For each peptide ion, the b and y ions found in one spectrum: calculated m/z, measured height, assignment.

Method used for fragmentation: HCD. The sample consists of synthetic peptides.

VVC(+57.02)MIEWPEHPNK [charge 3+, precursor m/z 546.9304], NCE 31
131.081	2	y2^2+
147.113	7	y1
199.144	34	b2
248.137	1	y4^2+
261.156	6	y2
358.208	40	y3
359.175	21	b3
361.185	13	y6^2+
454.225	12	y7^2+
490.215	2	b4
495.267	17	y4
518.746	3	y8^2+
575.288	8	y9^2+
624.310	6	y5
640.808	6	y10^2+
720.824	18	y11^2+
721.363	100	y6
732.342	1	b6
770.358	3	y12^2+
907.442	46	y7
918.421	1	b7
1036.485	34	y8
1149.569	23	y9
1280.609	3	y10

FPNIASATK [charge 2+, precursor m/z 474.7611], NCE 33
147.113	19	y1
245.128	12	b2
248.160	16	y2
319.198	10	y3
359.171	9	b3
401.227	100	y8^2+
406.230	27	y4
472.255	3	b4
477.267	54	y5
543.293	2	b5
590.351	41	y6
704.394	80	y7
801.446	34	y8

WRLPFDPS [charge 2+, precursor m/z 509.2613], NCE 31
203.103	73	y2
318.130	6	y3
343.188	8	b2
456.272	8	b3
553.325	2	b4
700.393	16	b5
815.420	100	b6
831.436	1	y7

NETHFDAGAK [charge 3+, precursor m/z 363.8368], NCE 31
138.089	4	y3^2+
147.113	93	y1
173.608	5	y4^2+
218.150	40	y2
244.093	10	b2
275.171	100	y3
346.208	88	y4
373.185	40	y7^2+
423.709	15	y8^2+
461.235	32	y5
608.304	53	y6
629.268	3	b5
745.363	6	y7

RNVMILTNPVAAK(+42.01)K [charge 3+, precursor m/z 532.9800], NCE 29
147.113	3	y1
251.134	5	b4^2+
307.676	8	b5^2+
317.218	11	y2
328.211	63	y6^2+
364.218	9	b6^2+
370.220	7	b3
385.232	6	y7^2+
388.255	13	y3
414.742	9	b7^2+
459.293	46	y4
471.763	1	b8^2+
501.260	34	b4
520.289	1	b9^2+
558.361	23	y5
614.344	90	b5
655.414	100	y6
727.428	48	b6
769.457	18	y7
828.476	19	b7
870.504	12	y8
942.519	35	b8
983.588	3	y9

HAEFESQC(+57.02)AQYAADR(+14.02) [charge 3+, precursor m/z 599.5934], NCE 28
189.135	27	y1
209.103	5	b2
307.632	5	b5^2+
338.146	7	b3
375.199	23	y3
446.236	50	y4
485.214	27	b4
495.193	17	b8^2+
609.299	100	y5
614.257	51	b5
701.289	20	b6
737.358	50	y6
808.395	47	y7
829.348	31	b7
968.425	31	y8
989.378	14	b8
1060.415	17	b9
1188.474	16	b10

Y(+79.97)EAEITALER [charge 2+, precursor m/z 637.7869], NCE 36
175.119	34	y1
304.162	15	y2
373.080	83	b2
417.246	14	y3
444.117	22	b3
488.283	27	y4
573.159	7	b4
589.330	100	y5
702.414	86	y6
831.457	54	y7
902.494	98	y8
1031.537	7	y9

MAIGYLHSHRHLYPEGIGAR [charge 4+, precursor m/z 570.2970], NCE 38
175.119	23	y1
203.085	37	b2
246.156	3	y2
303.178	14	y3
316.169	4	b3
350.193	20	y7^2+
416.262	4	y4
473.283	51	y5
543.950	11	y14^3+
556.796	3	y10^2+
581.645	4	y15^3+
602.326	21	y6
634.847	11	y11^2+
635.999	3	y16^3+
649.338	6	b6
652.327	3	b11^2+
655.006	13	y17^3+
692.701	9	y18^3+
699.378	100	y7
703.376	22	y12^2+
708.870	3	b12^2+
716.380	5	y19^3+
746.892	61	y13^2+
815.422	54	y14^2+
862.442	37	y8
871.964	21	y15^2+
953.495	5	y16^2+
975.526	11	y9
982.006	31	y17^2+
988.502	3	b17^2+
1112.585	13	y10

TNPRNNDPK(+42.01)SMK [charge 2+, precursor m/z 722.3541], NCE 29
147.113	9	y1
216.098	4	b2
278.153	8	y2
365.185	12	y3
583.781	3	b10^2+
614.809	19	y10^2+
632.344	81	y5
812.365	100	b7
1079.523	10	b9
1166.555	4	b10
1297.595	7	b11

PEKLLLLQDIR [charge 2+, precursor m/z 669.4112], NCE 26
175.119	8	y1
227.103	23	b2
288.203	100	y2
355.198	38	b3
403.230	8	y3
468.282	54	b4
531.289	23	y4
556.364	54	y9^2+
581.366	38	b5
620.885	15	y10^2+
644.373	54	y5
694.450	38	b6
757.457	69	y6
807.534	23	b7
870.541	77	y7
983.625	54	y8
1050.619	54	b9
1111.720	23	y9

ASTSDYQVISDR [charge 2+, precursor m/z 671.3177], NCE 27
159.076	16	b2
175.119	19	y1
260.124	1	b3
290.146	12	y2
347.156	3	b4
377.178	100	y3
440.730	7	y7^2+
462.183	15	b5
490.262	99	y4
589.330	89	y5
592.283	16	y10^2+
625.246	7	b6
635.799	3	y11^2+
717.389	80	y6
753.305	9	b7
852.373	16	b8
880.452	88	y7
965.457	7	b9
995.479	73	y8
1082.511	83	y9
1183.559	28	y10
1270.591	1	y11

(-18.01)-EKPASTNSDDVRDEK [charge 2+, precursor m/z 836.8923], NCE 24
240.134	10	b2
276.155	41	y2
408.224	7	b4
495.256	8	b5
547.283	5	y4
646.352	41	y5
699.318	26	b13^2+
710.347	8	b7
717.329	100	y13^2+
761.379	20	y6
763.840	27	b14^2+
876.406	5	y7
912.406	22	b9
963.438	8	y8
1027.433	40	b10
1077.481	7	y9
1178.528	10	y10
1265.560	10	y11
1397.629	27	b13
1433.650	5	y13

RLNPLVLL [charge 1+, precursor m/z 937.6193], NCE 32
270.192	27	b2
384.235	82	b3
554.391	31	y5
594.372	29	b5
693.441	69	b6
806.525	100	b7